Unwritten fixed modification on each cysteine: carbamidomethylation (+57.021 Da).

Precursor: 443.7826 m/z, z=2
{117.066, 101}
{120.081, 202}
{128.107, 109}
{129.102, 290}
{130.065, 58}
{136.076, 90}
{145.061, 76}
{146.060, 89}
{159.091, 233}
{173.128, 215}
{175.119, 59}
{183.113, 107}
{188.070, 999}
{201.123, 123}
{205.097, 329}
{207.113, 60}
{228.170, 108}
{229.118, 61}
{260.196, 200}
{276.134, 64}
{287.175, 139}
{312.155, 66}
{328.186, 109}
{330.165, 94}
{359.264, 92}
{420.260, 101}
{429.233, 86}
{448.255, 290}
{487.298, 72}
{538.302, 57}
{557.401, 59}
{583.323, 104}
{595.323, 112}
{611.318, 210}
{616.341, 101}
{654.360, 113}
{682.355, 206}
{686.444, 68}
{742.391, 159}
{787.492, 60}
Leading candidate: VTEVVVKL
Posterior probability: 0.99
Mods: none; Elemental formula: C41H75N9O12; Precursor error: -3.2 ppm; Share of listed intensity explained: 20%; Protein's organism: Mus musculus; Measured neutral mass: 885.551 Da; Stretches of unproven order: K7-L8
Labelled peaks: {"a2": 173.128, "b2-H2O": 183.113, "b2": 201.123, "y2": 260.196, "b3-H2O": 312.155, "b3": 330.165, "y3": 359.264, "b4": 429.233, "y5": 557.401, "y6": 686.444, "y7": 787.492}

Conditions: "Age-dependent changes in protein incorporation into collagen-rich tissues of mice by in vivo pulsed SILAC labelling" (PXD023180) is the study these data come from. The sample was obtained from Mus musculus. The sample: treatment: pulsed SILAC heavy lysine diet. For digestion, trypsin was used. Fragmentation | HCD.